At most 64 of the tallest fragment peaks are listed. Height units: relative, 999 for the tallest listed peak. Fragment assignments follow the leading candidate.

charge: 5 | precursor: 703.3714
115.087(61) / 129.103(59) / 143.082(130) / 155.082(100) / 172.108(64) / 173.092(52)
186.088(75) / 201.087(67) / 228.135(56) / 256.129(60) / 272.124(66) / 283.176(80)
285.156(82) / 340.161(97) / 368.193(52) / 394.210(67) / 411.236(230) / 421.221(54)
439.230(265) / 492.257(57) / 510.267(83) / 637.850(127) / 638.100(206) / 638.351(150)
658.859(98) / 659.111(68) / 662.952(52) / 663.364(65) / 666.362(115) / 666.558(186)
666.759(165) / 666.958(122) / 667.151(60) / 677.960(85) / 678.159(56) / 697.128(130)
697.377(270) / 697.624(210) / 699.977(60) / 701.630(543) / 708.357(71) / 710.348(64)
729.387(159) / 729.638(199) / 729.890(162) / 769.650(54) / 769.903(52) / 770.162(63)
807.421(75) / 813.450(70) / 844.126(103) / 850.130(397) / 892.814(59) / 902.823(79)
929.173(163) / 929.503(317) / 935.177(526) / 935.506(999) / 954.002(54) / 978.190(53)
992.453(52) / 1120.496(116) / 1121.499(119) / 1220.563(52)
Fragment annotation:
729.890: y12^2+
850.130: y22^3+
902.823: y24^3+ +GT
935.177: y25^3+ +P
978.190: y26^3+ +E
666.362: y31^5+
186.088: b3 +AGG
340.161: b5 +PG
439.230: b6 +V
510.267: b7 +A
710.348: b9 +AE
129.103: y1-H2O
421.221: b6-H2O
492.257: b7-H2O
411.236: a6
699.977: precursor-NH3^5+
228.135: internal GVA
256.129: internal PGT
272.124: internal AAE
666.558: y31^5+ 13C
666.759: y31^5+ 13C2
666.958: y31^5+ 13C3
935.506: y25^3+ 13C
Candidate: AGGPGVAAEPGTPFSIGRFATLTLQERRDRGAEK (0.90)
PTMs: none
Monoisotopic mass: 3511.8284 Da
Precursor error: -2.2 ppm
Share of listed intensity explained: 46%
Bond coverage: 9 of 33
Protein's organism: Homo sapiens
Order not shown by the fragments: A1-G3, P4-G5, G11-T12, P13-L22, T23-K34

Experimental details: Sample origin: Homo sapiens. Cleavage enzyme: trypsin. Note that fragmentation was by HCD.